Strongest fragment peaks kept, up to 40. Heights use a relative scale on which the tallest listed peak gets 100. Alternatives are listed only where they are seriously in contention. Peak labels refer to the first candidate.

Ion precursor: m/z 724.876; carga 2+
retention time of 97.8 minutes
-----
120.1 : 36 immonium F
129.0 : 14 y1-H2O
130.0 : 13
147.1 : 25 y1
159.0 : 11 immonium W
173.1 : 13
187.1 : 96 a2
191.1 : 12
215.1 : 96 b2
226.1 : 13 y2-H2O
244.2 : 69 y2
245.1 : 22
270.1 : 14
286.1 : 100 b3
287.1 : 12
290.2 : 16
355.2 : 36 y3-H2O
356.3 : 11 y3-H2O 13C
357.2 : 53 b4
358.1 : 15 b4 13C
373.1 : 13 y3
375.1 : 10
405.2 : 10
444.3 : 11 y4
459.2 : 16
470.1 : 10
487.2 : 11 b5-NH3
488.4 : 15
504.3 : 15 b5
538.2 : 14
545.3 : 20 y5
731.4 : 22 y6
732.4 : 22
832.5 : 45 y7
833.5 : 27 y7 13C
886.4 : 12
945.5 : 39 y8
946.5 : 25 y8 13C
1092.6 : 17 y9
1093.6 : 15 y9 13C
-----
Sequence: DVAAFLTWTAEPK, 0.99
PTMs: none
Calculated mass: 1447.7347 Da
Cleavages seen: 11 of 12
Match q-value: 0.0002
Measured neutral mass: 1447.737 Da

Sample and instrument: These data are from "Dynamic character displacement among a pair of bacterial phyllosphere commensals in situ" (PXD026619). Species listed for the study: Rhizobium sp. Leaf68 and Sphingomonas sp. Leaf257. The peptides result from digestion with trypsin. Instrument and fragmentation method: Orbitrap Fusion, HCD. The fragment scans are low resolution (about ±0.5 m/z).